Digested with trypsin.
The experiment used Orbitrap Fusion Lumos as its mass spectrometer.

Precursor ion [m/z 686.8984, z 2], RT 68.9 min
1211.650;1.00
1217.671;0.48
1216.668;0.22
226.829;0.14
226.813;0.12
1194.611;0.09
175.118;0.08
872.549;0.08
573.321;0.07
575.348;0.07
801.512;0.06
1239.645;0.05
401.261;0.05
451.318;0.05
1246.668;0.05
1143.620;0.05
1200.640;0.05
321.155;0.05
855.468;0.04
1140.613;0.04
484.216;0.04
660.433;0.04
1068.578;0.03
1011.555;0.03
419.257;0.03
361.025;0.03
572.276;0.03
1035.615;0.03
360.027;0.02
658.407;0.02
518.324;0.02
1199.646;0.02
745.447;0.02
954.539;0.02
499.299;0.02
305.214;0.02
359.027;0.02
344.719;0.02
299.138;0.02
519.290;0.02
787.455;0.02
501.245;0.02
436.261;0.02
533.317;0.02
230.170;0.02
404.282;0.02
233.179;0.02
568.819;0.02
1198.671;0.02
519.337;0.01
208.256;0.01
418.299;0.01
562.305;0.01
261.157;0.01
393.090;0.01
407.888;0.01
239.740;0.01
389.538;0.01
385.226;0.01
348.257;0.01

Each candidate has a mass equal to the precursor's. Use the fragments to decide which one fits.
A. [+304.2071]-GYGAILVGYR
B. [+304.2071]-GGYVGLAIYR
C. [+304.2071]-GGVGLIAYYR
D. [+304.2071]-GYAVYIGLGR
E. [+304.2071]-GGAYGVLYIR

C, that is, [+304.2071]-GGVGLIAYYR.

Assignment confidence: 0.90
Alternative assignments: [+304.2071]-GGVGIIAYYR - 0.05
Assignments (first sequence): 175.118: y1, 305.214: cleaved tag, 321.155: y2-NH3, 419.257: b2, 484.216: y3-NH3, 501.245: y3, 518.324: b3, 572.276: y4, 575.348: b4, 801.512: b6, 855.468: y7, 872.549: b7, 954.539: y8, 1011.555: y9, 1035.615: b8, 1198.671: b9